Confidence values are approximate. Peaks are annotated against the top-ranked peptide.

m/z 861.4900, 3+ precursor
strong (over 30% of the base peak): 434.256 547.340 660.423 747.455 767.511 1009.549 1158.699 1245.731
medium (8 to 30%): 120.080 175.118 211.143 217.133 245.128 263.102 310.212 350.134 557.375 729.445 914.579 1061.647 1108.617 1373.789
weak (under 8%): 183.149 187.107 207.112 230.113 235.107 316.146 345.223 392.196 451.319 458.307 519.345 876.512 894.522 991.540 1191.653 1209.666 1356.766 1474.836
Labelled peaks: 175.118 [y1], 345.223 [y3], 458.307 [y4], 557.375 [y5], 767.511 [y7], 914.579 [y8], 1061.647 [y9], 1158.699 [y10], 1245.731 [y11], 1373.789 [y12], 1474.836 [y13], 434.256 [b1], 547.340 [b2], 660.423 [b3], 747.455 [b4], 894.522 [b5], 1009.549 [b6], 1108.617 [b7], 1209.666 [b8], 1356.766 [y12-NH3], 729.445 [b4-H2O], 876.512 [b5-H2O], 991.540 [b6-H2O], 1191.653 [b8-H2O], 519.345 [a2], 183.149 [int. PI-CO], 207.112 [int. SF-CO], 211.143 [int. PI], 217.133 [int. PF-CO], 230.113 [int. TQ], 235.107 [int. SF], 245.128 [int. PF], 263.102 [int. FD], 310.212 [int. PIV], 350.134 [int. SFD], 392.196 [int. PFF], 120.080 [immonium F]
Top hit: [TMTpro]-EILSFDVTQSPFFPIVLGIR 0.99
Formula: C117[13C]7H193N25[15N]2O32 | Monoisotopic mass: 2581.4481 Da | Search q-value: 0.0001 | Source protein: Retrotransposon-derived protein PEG10 (Peg10, Q7TN75) | Protein positions: 479-498 | Precursor neutral mass: 2581.448 Da | Stretches of unproven order: P14-I15, G18-I19

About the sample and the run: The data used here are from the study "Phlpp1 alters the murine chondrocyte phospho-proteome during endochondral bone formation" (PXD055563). The specimen is from Mus musculus. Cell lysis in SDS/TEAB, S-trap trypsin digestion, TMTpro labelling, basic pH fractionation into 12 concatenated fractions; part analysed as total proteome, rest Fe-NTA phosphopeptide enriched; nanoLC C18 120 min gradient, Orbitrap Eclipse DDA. Recorded for this sample: material: chondrocytes; extract: total protein (unenriched); fraction: 11. Proteolysis was carried out with trypsin.